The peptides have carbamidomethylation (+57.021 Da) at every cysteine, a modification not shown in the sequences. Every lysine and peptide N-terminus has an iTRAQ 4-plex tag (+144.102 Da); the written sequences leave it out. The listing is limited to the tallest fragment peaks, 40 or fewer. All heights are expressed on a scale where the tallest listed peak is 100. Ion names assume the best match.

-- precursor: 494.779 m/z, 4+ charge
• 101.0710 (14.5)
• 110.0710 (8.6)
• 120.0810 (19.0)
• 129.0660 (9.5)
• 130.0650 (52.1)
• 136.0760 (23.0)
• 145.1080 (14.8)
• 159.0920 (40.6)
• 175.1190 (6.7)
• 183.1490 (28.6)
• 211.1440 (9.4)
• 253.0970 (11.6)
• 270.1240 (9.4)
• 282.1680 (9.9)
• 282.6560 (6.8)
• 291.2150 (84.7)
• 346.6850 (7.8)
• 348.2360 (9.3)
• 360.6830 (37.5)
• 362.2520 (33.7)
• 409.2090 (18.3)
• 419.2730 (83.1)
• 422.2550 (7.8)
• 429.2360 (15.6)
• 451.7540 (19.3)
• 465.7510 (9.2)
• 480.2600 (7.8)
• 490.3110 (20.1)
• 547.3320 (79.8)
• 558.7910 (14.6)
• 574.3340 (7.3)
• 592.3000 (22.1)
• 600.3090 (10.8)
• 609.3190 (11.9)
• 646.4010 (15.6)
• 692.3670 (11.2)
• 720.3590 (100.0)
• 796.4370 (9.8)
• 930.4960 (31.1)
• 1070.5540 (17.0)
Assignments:
- y1, 291.2150
- y2, 362.2520
- y3, 419.2730
- y4, 490.3110
- y5, 547.3320
- y6, 646.4010
- b1, 282.1680
- b2, 429.2360
- b3, 592.3000
- b4, 720.3590
- b4^2, 360.6830
- b5^2, 409.2090
- b6, 930.4960
- b6^2, 465.7510
- b7^2, 558.7910
- b8^2, 609.3190
- y8-NH3^2, 422.2550
- b8-H2O^2, 600.3090
- a4, 692.3670
- int. GA, 129.0660
- int. PI-CO, 183.1490
- int. PI, 211.1440
- Imm-Q, 101.0710
- Imm-H, 110.0710
- Imm-F, 120.0810
- Imm-Y, 136.0760
- Imm-W, 159.0920
- cleaved tag, 145.1080
Best hit: HFYQPIWTLVGAGAK
Match confidence: 99%
Modified residues: only the fixed ones | Elemental formula: C90[13C]6H142N22[15N]2O21 | Calculated monoisotopic mass: 1975.0923 Da | Protein's organism: Mus musculus | Residues whose order the peaks leave open: none

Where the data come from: The biological material was derived from Mus musculus. The enzyme used for digestion was trypsin. What were the spectra measured on? Q Exactive.